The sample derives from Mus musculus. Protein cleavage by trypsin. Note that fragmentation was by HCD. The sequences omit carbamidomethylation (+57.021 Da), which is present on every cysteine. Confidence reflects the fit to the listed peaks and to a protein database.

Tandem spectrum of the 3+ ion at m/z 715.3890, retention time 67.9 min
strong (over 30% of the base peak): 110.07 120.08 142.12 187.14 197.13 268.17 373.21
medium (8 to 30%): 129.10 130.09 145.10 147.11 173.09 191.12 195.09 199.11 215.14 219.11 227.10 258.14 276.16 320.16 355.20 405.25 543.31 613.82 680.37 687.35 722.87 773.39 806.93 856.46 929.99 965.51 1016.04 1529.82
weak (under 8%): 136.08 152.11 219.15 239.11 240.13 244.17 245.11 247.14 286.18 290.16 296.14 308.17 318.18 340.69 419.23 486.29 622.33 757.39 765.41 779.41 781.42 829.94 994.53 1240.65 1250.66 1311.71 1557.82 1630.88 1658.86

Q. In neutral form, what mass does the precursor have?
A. 2143.145 Da [(m/z − 1.00728) × 3].

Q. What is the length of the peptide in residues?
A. 20 residues.

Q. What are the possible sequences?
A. ITAFVVERSFGGVTHGLPEK (confidence 99%)

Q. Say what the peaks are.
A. 110.07 imm. H; 120.08 imm. F; 129.10 y1-H2O; 130.09 y1-NH3; 145.10 int TA-CO; 147.11 y1; 173.09 int TA; 187.14 a2; 191.12 int AF-CO; 195.09 int HG; 197.13 b2-H2O; 199.11 int PE-CO; 215.14 b2; 219.11 int AF; 219.15 int FV-CO; 227.10 int PE; 239.11 int TH; 247.14 int FV; 258.14 y2-H2O; 268.17 b3-H2O; 276.16 y2; 286.18 b3; 296.14 int THG; 308.17 int HGL; 318.18 int AFV; 320.16 int TAF; 340.69 y6(2+); 355.20 y3-H2O; 373.21 y3; 419.23 int TAFV; 486.29 y4; 543.31 y5; 680.37 y6; 757.39 y14(2+); 781.42 y7; 806.93 y15(2+); 829.94 b16(2+); 856.46 y16(2+); 929.99 y17(2+); 965.51 y18(2+); 994.53 y10; 1016.04 y19(2+); 1630.88 a16; 1658.86 b16

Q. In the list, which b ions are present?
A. b2, b3 and b16.